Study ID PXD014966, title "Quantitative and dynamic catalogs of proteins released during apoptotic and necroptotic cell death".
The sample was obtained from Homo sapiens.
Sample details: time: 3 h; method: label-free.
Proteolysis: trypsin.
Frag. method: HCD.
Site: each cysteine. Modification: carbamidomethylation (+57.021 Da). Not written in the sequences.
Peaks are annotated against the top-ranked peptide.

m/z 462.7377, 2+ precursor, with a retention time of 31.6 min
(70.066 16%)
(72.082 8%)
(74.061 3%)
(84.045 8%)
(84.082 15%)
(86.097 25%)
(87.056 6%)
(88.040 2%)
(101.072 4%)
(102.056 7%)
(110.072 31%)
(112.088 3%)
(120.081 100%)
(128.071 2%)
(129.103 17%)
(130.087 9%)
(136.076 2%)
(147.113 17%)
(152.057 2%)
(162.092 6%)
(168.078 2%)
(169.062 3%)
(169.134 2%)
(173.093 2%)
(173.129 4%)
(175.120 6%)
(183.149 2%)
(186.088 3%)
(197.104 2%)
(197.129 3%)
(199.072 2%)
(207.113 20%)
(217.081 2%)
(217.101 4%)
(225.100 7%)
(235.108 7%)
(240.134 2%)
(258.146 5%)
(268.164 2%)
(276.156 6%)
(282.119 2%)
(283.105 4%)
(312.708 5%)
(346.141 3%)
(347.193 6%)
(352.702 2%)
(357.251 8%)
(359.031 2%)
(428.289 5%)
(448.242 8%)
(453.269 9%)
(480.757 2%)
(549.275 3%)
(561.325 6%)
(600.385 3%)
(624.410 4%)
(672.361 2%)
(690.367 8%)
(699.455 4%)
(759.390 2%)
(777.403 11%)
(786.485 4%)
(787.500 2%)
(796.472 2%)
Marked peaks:
| m/z | ion |
|---|---|
| 74.061 | immonium T |
| 84.045 | immonium E-H2O |
| 84.082 | immonium K-NH3 |
| 86.097 | immonium L/I |
| 102.056 | immonium E |
| 120.081 | immonium F |
| 129.103 | y1-H2O |
| 130.087 | y1-NH3 |
| 147.113 | y1 |
| 173.093 | internal TA |
| 199.072 | internal SE-H2O |
| 207.113 | a2 |
| 217.081 | internal SE |
| 235.108 | b2 |
| 258.146 | y2-H2O |
| 276.156 | y2 |
| 346.141 | b3-H2O |
| 347.193 | y3 |
| 448.242 | y4 |
| 561.325 | y5 |
| 672.361 | y6-H2O |
| 690.367 | y6 |
| 759.390 | y7-H2O |
| 777.403 | y7 |
Potential peptides:
1. FSELTAEK, firm
Modified residues: none | Error: +0.9 ppm | Explained intensity: 61% | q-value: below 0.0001 | Source protein: T-complex protein 1 subunit epsilon (CCT5, P48643) | Species: Homo sapiens | Precursor neutral mass: 923.461 Da